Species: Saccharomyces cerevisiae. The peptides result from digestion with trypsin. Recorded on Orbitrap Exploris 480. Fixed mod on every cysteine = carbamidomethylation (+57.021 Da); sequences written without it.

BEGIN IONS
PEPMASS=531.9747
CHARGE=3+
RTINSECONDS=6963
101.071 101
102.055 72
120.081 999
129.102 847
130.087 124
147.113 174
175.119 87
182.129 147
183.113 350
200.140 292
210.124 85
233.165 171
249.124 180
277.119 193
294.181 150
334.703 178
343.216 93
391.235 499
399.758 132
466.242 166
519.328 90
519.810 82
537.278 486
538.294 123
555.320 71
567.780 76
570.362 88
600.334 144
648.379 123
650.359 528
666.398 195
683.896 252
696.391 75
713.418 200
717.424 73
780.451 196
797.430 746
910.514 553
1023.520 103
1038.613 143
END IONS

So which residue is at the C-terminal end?
The residue is arginine (R).

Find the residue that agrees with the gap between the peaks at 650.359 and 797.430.
Measured gap 147.071 versus residue mass 147.068: a match to phenylalanine (F).

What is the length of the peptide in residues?
Number of residues: 14.

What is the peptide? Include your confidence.
QVAGSLKLFLAQYR
P(correct): 0.99
Other candidates: -

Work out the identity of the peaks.
101.071 = a1; 120.081 = immonium F; 175.119 = y1; 200.140 = a2; 210.124 = b2-H2O; 466.242 = y3; 519.810 = y8^2+; 537.278 = y4; 538.294 = b6-H2O; 648.379 = y11^2+; 650.359 = y5; 666.398 = b7-H2O; 683.896 = y12^2+; 797.430 = y6; 910.514 = y7; 1038.613 = y8
Apparently also in the isolation window: KDKIDLLFEENNFKPFK, 4+, precursor 532.04. Ions: 147.113 = y1; 294.181 = y2; 391.235 = y3; 519.328 = y4; 600.334 = b5; 713.418 = b6; 1023.520 = y8